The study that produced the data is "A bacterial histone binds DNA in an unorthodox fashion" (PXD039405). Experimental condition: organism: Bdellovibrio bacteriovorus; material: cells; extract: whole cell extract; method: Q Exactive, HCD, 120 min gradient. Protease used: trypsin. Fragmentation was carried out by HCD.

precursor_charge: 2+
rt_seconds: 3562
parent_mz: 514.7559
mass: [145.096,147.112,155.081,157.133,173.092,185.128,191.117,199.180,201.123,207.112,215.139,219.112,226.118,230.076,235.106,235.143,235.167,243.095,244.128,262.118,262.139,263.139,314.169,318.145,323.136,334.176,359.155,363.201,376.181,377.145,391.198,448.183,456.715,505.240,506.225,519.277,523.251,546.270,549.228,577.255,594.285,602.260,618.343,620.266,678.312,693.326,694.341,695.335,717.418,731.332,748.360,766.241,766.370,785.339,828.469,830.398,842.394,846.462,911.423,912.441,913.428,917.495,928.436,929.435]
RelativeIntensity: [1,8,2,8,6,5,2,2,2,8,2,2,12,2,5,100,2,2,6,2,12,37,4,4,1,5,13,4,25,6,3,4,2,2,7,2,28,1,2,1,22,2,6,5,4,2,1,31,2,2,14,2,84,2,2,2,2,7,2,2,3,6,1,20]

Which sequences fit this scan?
#1 VYATAFNDK [0.99]

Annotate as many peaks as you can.
ion	m/z
a_2	235.143
y_7	766.370
b_2	263.139
y_6	695.335
y_4	523.251
y_3	376.181
y_5	594.285
y_8	929.435
y_7-H2O	748.360
y_3-NH3	359.155
y_2	262.139
int. YA-CO	207.112
y_1	147.112
y_4-NH3	506.225
y_2-H2O	244.128
int. AT	173.092
int. FND	377.145
int. YA	235.106
b_3	334.176
int. AFND	448.183
y_6-NH3	678.312
int. ATAF	391.198
int. AF-CO	191.117
int. AT-H2O	155.081
int. ND	230.076
y_8-H2O	911.423
int. FN	262.118
int. AF	219.112
y_4-H2O	505.240
int. AT-CO	145.096
y_5-NH3	577.255

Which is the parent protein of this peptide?
Threonine--tRNA ligase (thrS, Q6MML0, Bdellovibrio bacteriovorus), residues 226 to 234.